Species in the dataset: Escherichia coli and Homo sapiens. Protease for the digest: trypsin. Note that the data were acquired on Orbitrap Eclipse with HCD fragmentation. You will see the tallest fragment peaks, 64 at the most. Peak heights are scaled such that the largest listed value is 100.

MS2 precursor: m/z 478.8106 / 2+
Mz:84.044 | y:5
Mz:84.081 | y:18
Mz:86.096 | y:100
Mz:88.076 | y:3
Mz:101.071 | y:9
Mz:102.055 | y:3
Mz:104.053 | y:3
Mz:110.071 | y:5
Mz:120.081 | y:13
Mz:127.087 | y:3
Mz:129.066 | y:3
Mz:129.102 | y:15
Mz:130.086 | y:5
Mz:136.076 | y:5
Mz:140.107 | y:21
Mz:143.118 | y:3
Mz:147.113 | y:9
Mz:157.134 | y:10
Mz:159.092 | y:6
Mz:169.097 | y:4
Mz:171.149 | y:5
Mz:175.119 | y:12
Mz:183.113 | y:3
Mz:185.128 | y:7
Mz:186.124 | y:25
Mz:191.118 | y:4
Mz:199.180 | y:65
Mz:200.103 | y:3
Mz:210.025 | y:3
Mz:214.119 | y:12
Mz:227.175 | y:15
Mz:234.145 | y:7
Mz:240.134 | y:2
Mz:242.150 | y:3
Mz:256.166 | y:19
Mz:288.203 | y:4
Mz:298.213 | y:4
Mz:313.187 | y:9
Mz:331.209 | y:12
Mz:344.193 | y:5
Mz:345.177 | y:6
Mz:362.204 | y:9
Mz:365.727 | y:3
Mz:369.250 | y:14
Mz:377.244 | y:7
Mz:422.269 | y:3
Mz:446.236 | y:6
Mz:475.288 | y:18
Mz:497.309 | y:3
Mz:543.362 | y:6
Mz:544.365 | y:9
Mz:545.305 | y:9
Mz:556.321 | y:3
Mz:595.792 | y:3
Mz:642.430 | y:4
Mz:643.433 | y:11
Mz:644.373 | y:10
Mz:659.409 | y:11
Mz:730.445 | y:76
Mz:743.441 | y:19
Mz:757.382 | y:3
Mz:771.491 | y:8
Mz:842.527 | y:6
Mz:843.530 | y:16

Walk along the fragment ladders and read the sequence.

The precursor has m/z 478.8106 and charge 2+, which gives a neutral mass of 955.607 Da.

y series (read from the C-terminus; start 19.018, water plus a proton):
y1 147.113: +128.095 = K
y2 234.145: +87.032 = S
y3 362.204: +128.059 = Q
y4 475.288: +113.084 = L/I
y(n) 659.409: +184.121 = a gap that may be A + L/I (this step gives no order)
y(n) 730.445: +71.036 = A
y(n) 843.530: +113.085 = L/I
From the last y ion up to MH+: 113.08 = L/I

With a proton (1.007) as the starting point, the b ladder from the N-terminus reads:
b2 227.175: +226.168 = maybe L/I + L/I
b3 298.213: +71.038 = A

These singly charged ions give only part of the sequence: LLA<gap 184.121>LQSK. Each L may be isoleucine.

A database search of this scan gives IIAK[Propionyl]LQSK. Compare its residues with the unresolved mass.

184.121 = K[Propionyl] (calculated 184.121)
Calculated mass 955.607 Da; observed 955.607 Da.

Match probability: 0.90
Peaks accounted for: 86.096 (immonium L/I); 730.445 (y6); 199.180 (a2); 256.166 (int AK[Propionyl]); 84.081 (immonium K-NH3); 475.288 (y4); 843.530 (y7); 129.102 (y1-H2O); 227.175 (b2); 369.250 (int IAK[Propionyl]); 659.409 (y5); 157.134 (int IA-CO); 147.113 (y1); 362.204 (y3); 101.071 (immonium Q); 234.145 (y2); 185.128 (int IA); 345.177 (y3-NH3); 344.193 (y3-H2O); 84.044 (immonium Q-NH3); 130.086 (y1-NH3); 298.213 (b3); 422.269 (y7^2); 242.150 (int LQ); 365.727 (y6^2); 497.309 (int AK[Propionyl]LQ)